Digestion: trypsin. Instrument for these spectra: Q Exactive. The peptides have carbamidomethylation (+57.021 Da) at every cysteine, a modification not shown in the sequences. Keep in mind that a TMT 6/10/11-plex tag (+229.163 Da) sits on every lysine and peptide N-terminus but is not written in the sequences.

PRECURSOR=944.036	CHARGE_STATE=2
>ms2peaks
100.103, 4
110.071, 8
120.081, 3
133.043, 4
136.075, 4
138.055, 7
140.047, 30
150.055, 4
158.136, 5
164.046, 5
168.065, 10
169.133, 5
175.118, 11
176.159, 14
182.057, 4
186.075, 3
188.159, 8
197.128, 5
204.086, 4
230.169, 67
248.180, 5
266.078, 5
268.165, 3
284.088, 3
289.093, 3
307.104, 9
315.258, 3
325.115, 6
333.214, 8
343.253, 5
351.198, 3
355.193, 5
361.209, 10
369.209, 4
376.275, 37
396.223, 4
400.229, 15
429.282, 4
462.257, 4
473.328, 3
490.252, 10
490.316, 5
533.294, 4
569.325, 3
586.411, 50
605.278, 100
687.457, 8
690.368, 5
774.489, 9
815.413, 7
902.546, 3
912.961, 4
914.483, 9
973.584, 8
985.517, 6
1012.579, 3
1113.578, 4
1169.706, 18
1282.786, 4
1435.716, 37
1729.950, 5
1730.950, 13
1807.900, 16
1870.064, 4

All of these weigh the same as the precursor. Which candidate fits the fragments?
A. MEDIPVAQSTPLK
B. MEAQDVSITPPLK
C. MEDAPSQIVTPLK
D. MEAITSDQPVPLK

Choice A, MEDIPVAQSTPLK.

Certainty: very strong, 99%
Peak labels: b3 605.28 | whole tag 230.17 | y3 586.41 | y1 376.28 | y9 1169.71 | b1 361.21 | b2 490.25 | y5 774.49 | b6 914.48 | y4 687.46 | a1 333.21 | y7 973.58 | b5 815.41 | b7 985.52 | internal-PV 197.13 | internal-PV-CO 169.13 | internal-PVAQ 396.22 | y10 1282.79 | a2 462.26 | b8 1113.58 | y6 902.55 | internal-PVA 268.17